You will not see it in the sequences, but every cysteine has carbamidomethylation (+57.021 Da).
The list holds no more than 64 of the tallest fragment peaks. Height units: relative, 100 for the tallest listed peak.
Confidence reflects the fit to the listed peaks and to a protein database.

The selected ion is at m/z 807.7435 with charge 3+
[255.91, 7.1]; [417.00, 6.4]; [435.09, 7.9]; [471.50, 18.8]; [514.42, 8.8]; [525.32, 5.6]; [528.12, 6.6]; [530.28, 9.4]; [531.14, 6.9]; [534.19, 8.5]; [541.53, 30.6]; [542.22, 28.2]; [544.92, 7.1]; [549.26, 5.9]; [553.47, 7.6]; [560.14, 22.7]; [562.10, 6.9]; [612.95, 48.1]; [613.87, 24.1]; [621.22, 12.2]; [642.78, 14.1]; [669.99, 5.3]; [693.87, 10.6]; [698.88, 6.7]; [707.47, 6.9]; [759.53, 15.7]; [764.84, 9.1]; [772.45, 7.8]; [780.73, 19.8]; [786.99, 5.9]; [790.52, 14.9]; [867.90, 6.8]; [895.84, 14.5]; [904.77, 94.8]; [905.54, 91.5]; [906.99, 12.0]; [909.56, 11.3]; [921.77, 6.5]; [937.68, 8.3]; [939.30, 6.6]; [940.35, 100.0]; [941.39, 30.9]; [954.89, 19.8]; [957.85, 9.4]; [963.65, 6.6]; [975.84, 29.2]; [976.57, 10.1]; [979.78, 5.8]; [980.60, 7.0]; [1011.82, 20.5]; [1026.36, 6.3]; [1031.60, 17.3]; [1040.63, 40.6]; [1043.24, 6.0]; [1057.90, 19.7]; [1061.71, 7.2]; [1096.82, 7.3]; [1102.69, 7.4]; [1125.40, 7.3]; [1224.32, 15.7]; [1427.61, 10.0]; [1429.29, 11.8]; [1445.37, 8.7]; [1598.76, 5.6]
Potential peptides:
1. [Acetyl]-AEVEAAPIAAAETPEVAAAEGAAAAK	90%
Formula: C104H169N27O39
Theoretical neutral mass: 2420.2071 Da
Precursor error: +0.6 ppm
Explained intensity: 33%
Backbone bonds with an ion: 8 of 25
Species: Oryza sativa
Order taken from the database: A1-V3, P7-I8, A10-A17, A18-A24, A25-K26
Fragment ions:
[255.91, 7.1] none; [417.00, 6.4] none; [435.09, 7.9] none; [471.50, 18.8] none; [514.42, 8.8] none; [525.32, 5.6] none; [528.12, 6.6] none; [530.28, 9.4] none; [531.14, 6.9] none; [534.19, 8.5] none; [541.53, 30.6] none; [542.22, 28.2] b5; [544.92, 7.1] none; [549.26, 5.9] none; [553.47, 7.6] none; [560.14, 22.7] none; [562.10, 6.9] none; [612.95, 48.1] none; [613.87, 24.1] none; [621.22, 12.2] none; [642.78, 14.1] none; [669.99, 5.3] none; [693.87, 10.6] none; [698.88, 6.7] none; [707.47, 6.9] none; [759.53, 15.7] y9; [764.84, 9.1] y17++; [772.45, 7.8] none; [780.73, 19.8] none; [786.99, 5.9] none; [790.52, 14.9] none; [867.90, 6.8] none; [895.84, 14.5] none; [904.77, 94.8] y20++; [905.54, 91.5] none; [906.99, 12.0] none; [909.56, 11.3] none; [921.77, 6.5] none; [937.68, 8.3] none; [939.30, 6.6] none; [940.35, 100.0] y21++; [941.39, 30.9] none; [954.89, 19.8] none; [957.85, 9.4] none; [963.65, 6.6] none; [975.84, 29.2] y22++; [976.57, 10.1] none; [979.78, 5.8] none; [980.60, 7.0] none; [1011.82, 20.5] none; [1026.36, 6.3] none; [1031.60, 17.3] b22++ or y23-H2O++; [1040.63, 40.6] y23++; [1043.24, 6.0] none; [1057.90, 19.7] none; [1061.71, 7.2] none; [1096.82, 7.3] none; [1102.69, 7.4] b24++; [1125.40, 7.3] none; [1224.32, 15.7] none; [1427.61, 10.0] none; [1429.29, 11.8] none; [1445.37, 8.7] none; [1598.76, 5.6] y18

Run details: This one is from Oryza sativa. Sample conditions: material: undifferentiated cultured cells; extract: tryptic digest; fraction: SCX flow-through. Enzymatic digestion was performed using trypsin. The instrument was LTQ Orbitrap, and the fragmentation method was CID. Fragment masses are of low resolution, good to about 0.5 m/z.